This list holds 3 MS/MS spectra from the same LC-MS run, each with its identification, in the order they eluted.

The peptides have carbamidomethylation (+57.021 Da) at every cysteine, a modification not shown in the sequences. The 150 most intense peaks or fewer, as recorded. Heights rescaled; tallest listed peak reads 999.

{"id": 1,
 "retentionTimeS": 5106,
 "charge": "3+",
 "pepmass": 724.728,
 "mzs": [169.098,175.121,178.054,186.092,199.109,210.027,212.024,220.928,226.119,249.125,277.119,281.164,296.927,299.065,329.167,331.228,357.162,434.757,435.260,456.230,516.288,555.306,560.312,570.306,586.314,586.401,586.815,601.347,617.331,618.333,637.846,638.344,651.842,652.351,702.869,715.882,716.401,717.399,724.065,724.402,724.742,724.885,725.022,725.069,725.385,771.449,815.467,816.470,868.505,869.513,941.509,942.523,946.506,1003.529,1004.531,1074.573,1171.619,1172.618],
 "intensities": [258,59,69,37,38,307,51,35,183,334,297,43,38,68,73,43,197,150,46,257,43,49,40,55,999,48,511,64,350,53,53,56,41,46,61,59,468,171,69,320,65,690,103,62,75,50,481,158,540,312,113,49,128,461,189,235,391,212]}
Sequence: IAERVEKDPTYPGIINAQR picked at isotope +2 [90%]
PTMs: none
Residues the ladder does not order: I1-D8, P9-T10, G13-I14, I15-Q18
Assigned peaks:
175.121 y1
601.347 y5
771.449 y7
868.505 y8
434.757 y8++
516.288 y9++
941.509 b8
570.306 b10++
651.842 b11++
724.065 precursor+++
435.260 y8++ 13C
724.402 precursor+++ 13C
724.742 precursor+++ 13C2
725.069 precursor+++ 13C3
869.513 y8 13C

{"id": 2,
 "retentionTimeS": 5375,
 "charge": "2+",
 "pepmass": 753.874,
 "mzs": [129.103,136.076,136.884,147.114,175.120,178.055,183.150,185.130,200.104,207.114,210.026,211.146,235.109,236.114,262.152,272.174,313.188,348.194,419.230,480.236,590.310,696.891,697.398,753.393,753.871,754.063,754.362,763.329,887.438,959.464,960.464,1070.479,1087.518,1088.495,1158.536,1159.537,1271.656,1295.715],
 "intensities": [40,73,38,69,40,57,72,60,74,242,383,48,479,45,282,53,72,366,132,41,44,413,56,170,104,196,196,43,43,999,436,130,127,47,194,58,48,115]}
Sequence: AYLAQPVEWADSR picked at isotope +1 [99%]
PTMs: none
Residues the ladder does not order: A1-Y2, P6-D11
Assigned peaks:
175.120 y1
262.152 y2
959.464 y8
480.236 y8++
1087.518 y9
1271.656 y11
235.109 b2
348.194 b3
419.230 b4
207.114 a2
185.130 int. LA
200.104 int. AQ
313.188 int. LAQ
136.076 imm Y
236.114 b2 13C
960.464 y8 13C

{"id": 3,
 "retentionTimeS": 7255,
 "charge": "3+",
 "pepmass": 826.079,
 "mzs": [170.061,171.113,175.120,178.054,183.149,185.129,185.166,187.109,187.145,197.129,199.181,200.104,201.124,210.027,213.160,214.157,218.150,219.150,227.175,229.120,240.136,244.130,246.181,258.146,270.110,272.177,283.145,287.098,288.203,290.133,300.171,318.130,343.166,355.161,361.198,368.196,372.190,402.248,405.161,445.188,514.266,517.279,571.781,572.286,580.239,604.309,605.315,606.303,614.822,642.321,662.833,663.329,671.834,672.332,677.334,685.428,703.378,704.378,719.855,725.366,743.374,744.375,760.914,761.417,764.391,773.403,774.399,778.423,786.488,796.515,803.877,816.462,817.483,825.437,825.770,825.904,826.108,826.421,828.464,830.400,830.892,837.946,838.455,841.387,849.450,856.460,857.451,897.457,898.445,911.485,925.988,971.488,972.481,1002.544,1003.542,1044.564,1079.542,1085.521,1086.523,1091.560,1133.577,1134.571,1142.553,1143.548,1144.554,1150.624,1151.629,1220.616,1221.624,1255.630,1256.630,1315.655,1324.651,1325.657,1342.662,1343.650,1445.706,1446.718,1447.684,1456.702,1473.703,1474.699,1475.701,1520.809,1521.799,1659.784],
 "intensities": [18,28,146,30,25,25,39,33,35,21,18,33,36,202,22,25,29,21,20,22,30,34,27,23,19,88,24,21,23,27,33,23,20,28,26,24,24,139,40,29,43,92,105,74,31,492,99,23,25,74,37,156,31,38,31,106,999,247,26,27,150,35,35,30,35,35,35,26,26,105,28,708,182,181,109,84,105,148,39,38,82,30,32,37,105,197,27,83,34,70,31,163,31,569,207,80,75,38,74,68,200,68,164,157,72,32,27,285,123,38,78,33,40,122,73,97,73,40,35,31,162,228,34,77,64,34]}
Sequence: IREDQTIDNGLSMWIVSDNLR picked at isotope +1 [98%]
PTMs: none
Residues the ladder does not order: I1-D4
Assigned peaks:
175.120 y1
288.203 y2
402.248 y3
517.279 y4
604.309 y5
703.378 y6
816.462 y7
1002.544 y8
1133.577 y9
1220.616 y10
514.266 b4
642.321 b5
743.374 b6
372.190 b6++
856.460 b7
971.488 b8
1085.521 b9
1142.553 b10
571.781 b10++
1255.630 b11
1342.662 b12
671.834 b12++
1473.703 b13
1659.784 b14
830.400 b14++
725.366 b6-H2O
1324.651 b12-H2O
1325.657 b12-NH3
662.833 b12-H2O++
663.329 b12-NH3++
1456.702 b13-NH3
828.464 a7
1445.706 a13
171.113 int. GL
185.166 int. IV-CO
187.109 int. VS
201.124 int. LS
213.160 int. IV
229.120 int. ID
240.136 int. GLS-H2O
258.146 int. GLS
272.177 int. WI-CO
287.098 int. DNG
290.133 int. MW-CO
300.171 int. WI
318.130 int. MW
343.166 int. IDN
405.161 int. SMW
572.286 b10++ 13C
605.315 y5 13C
672.332 b12++ 13C
704.378 y6 13C
744.375 b6 13C
1003.542 y8 13C
1086.523 b9 13C
1134.571 y9 13C
1143.548 b10 13C
1144.554 b10 13C2
1221.624 y10 13C
1256.630 b11 13C
1446.718 a13 13C
1474.699 b13 13C
1475.701 b13 13C2

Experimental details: The digesting enzyme was trypsin. Acquired on Q Exactive.